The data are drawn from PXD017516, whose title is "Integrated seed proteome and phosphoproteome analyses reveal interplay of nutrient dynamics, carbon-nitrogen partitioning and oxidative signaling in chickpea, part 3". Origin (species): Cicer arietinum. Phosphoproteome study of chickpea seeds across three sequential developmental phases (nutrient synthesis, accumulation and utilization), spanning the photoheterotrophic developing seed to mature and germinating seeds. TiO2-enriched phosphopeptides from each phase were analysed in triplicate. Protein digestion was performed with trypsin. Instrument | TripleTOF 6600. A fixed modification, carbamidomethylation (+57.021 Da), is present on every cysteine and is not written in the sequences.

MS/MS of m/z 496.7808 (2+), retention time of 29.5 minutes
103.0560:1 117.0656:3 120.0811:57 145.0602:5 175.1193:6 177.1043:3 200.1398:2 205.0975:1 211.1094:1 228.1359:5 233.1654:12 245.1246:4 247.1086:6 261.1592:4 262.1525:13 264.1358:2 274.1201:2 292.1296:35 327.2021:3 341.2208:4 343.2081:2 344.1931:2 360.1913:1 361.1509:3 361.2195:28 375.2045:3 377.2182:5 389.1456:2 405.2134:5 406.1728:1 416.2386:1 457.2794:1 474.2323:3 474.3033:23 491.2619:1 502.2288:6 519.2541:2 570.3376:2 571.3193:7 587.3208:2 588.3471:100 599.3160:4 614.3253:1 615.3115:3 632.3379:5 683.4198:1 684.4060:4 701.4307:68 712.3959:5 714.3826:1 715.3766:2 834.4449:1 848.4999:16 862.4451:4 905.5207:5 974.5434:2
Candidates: {"SGFINLVSR": 0.99}
Explained intensity: 92% | Bonds covered: 8 of 8 | Observed mass: 991.547 Da | Residues the ladder does not order: none
Fragment ions: {"a2+": 117.07, "immonium F": 120.08, "b2+": 145.06, "y1+": 175.12, "int(GF-CO)": 177.10, "int(IN-CO)": 200.14, "int(GF)": 205.10, "int(IN)": 228.14, "int(FI-CO)": 233.17, "y2-NH3+": 245.12, "int(FI)": 261.16, "y2+": 262.15, "a3+": 264.14, "b3-H2O+": 274.12, "b3+": 292.13, "int(NLV)": 327.20, "int(INL)": 341.22, "y3-H2O+": 343.21, "y3-NH3+": 344.19, "y3+": 361.22, "int(FIN)": 375.20, "a4+": 377.22, "b4+": 405.21, "y7-NH3++": 416.24, "y4-NH3+": 457.28, "y4+": 474.30, "a5+": 491.26, "b5-NH3+": 502.23, "b5+": 519.25, "y5-H2O+": 570.34, "y5-NH3+": 571.32, "y5+": 588.35, "b6-H2O+": 614.33, "b6-NH3+": 615.31, "b6+": 632.34, "y6-H2O+": 683.42, "y6-NH3+": 684.41, "y6+": 701.43, "b7-NH3+": 714.38, "y7+": 848.50, "y8+": 905.52}